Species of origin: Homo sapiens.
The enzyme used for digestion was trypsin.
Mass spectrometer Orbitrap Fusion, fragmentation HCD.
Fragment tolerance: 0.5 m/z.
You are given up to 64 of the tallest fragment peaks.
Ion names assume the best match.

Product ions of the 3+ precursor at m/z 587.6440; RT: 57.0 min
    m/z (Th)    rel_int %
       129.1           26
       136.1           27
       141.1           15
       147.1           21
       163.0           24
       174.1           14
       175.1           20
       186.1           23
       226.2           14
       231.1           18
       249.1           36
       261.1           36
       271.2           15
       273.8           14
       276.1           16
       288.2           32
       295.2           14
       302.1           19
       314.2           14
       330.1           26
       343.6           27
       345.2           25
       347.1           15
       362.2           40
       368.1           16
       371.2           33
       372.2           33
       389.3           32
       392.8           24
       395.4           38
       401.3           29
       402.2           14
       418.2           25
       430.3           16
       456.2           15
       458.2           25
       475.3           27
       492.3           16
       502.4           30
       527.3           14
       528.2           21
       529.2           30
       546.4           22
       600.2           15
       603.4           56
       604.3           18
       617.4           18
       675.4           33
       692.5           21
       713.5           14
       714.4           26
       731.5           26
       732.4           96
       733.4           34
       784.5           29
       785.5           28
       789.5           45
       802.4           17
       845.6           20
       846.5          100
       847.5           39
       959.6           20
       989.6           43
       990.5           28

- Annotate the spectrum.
  * 846.5 = y7
* 789.5 = y6
* 847.5 = y7 M+1
* 395.4 = y6(2+)
* 261.1 = y2
* 371.2 = y3-18
* 675.4 = y5-17
* 389.3 = y3
* 502.4 = y4
* 401.3 = b4-17
* 784.5 = b8-18
* 129.1 = y1-18
* 731.5 = b7
* 714.4 = b7-17
* 418.2 = b4
* 392.8 = b8-18(2+)
* 546.4 = b5
* 692.5 = y5
* 147.1 = y1
* 959.6 = y8
* 617.4 = b6
* 802.4 = b8
* 276.1 = b2
* 713.5 = b7-18

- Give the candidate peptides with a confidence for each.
  1. QFAAQANAIGPW[Trp->Kynurenin]IQNK (0.90)